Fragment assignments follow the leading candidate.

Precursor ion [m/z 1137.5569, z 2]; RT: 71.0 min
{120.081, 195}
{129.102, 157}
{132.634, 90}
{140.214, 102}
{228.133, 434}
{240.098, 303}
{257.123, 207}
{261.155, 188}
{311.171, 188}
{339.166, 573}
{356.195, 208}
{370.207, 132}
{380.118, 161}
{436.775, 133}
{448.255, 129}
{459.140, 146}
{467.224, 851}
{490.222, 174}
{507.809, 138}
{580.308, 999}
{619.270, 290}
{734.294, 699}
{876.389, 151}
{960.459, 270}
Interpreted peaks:
- y2, 261.155
- y4, 490.222
- y5, 619.270
- y6, 734.294
- y8, 960.459
- b2, 257.123
- b3, 356.195
- y1-H2O, 129.102
- b2-NH3, 240.098
- b3-NH3, 339.166
- b4-NH3, 467.224
- b5-NH3, 580.308
- int. QV, 228.133
Leading candidate: QQVQLLAEMC(cam)ILIDENDNK, probability 90%
Modified residues: carbamidomethylation on C10
Molecular formula: C95H160N26O34S2
Monoisotopic mass: 2273.1032 Da
Explained intensity: 77%
Bonds covered: 7 of 18
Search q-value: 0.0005
Species: Homo sapiens

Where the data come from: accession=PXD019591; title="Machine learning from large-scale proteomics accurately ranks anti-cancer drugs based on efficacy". Organism of origin: Homo sapiens. The sample: material: cancer cell line. Digestion enzyme: trypsin. Instrument: Q Exactive Plus.